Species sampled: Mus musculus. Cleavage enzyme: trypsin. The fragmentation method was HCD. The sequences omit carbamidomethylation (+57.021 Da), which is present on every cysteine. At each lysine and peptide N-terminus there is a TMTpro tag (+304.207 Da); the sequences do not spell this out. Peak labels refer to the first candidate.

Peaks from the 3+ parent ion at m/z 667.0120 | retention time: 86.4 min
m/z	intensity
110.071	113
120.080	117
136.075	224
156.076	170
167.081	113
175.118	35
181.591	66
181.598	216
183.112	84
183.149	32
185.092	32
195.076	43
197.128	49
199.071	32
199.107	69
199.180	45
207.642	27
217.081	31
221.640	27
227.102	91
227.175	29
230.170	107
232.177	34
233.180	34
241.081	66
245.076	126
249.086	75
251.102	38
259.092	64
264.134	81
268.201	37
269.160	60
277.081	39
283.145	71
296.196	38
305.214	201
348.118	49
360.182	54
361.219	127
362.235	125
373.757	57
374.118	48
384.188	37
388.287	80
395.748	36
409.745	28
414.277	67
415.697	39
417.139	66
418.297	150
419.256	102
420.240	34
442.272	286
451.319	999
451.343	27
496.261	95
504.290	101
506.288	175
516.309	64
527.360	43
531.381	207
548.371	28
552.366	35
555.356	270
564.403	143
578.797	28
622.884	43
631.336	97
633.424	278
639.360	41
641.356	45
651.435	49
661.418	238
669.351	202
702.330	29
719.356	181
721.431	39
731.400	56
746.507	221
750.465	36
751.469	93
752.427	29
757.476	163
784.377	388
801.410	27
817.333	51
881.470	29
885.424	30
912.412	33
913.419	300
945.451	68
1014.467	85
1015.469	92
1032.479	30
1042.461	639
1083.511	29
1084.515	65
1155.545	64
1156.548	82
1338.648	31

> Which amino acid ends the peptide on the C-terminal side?
Lysine, symbol K.

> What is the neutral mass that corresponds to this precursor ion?
1998.014 Da, from (m/z − 1.00728) × 3.

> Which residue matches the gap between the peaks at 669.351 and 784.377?
It works out to 115.026, which fits aspartate (D) (residue mass 115.027).

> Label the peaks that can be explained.
451.319 y1+ +K, 564.403 y2+ +L, 731.400 y3+ +S[+79.9663], 419.256 b1+ +N, 506.288 b2+ +S, 669.351 b3+ +Y, 784.377 b4+ +D, 913.419 b5+ +E, 1042.461 b6+ +E, 1155.545 b7+ +I, 633.424 y3-H3PO4+, 746.507 y4-H3PO4+, 373.757 y4-H3PO4++, 641.356 a3+, 885.424 a5+, 1014.467 a6+, 374.118 int(DEE), 136.075 immonium Y, 305.214 tag ion, 1015.469 a6+ 13C, 1156.548 b7+ 13C

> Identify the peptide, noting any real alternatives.
NSYDEEIIS[+79.9663]LK (firm)